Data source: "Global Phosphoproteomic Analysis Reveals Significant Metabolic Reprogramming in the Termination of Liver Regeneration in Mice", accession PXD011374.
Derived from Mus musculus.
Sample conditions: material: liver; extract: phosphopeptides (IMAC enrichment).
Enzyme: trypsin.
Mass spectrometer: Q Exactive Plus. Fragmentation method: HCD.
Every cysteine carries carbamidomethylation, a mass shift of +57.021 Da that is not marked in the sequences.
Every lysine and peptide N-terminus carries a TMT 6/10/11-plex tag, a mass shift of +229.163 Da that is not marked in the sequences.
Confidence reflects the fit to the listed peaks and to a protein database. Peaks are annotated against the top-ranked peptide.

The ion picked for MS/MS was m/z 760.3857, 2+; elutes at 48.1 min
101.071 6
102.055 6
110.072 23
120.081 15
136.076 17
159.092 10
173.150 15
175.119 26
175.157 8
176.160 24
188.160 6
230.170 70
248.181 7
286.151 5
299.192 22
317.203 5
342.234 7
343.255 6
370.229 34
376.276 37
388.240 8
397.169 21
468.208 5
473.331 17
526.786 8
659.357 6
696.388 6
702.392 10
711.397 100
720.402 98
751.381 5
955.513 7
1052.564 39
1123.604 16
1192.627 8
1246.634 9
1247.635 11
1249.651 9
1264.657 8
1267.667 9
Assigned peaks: 175.119: y1 +R; 955.513: y8; 1052.564: y9 +P; 526.786: y9++; 1123.604: y10 +A; 397.169: b1 +S(ph); 468.208: b2 +A; 286.151: y2-NH3; 370.229: b2-H3PO4; 711.397: parent-H3PO4++; 751.381: parent-H2O++; 101.071: immonium Q; 159.092: immonium W; 230.170: intact tag
Proposed peptides:
* S(ph)APPNLWAAQR 0.90
Monoisotopic mass: 1518.7547 Da; Precursor mass error: +1.4 ppm; Matched intensity: 47%; Protein match: Bcl2-associated agonist of cell death (Bad, Q61337); Organism: Mus musculus; Neutral mass: 1518.757 Da; Order not shown by the fragments: P4-Q10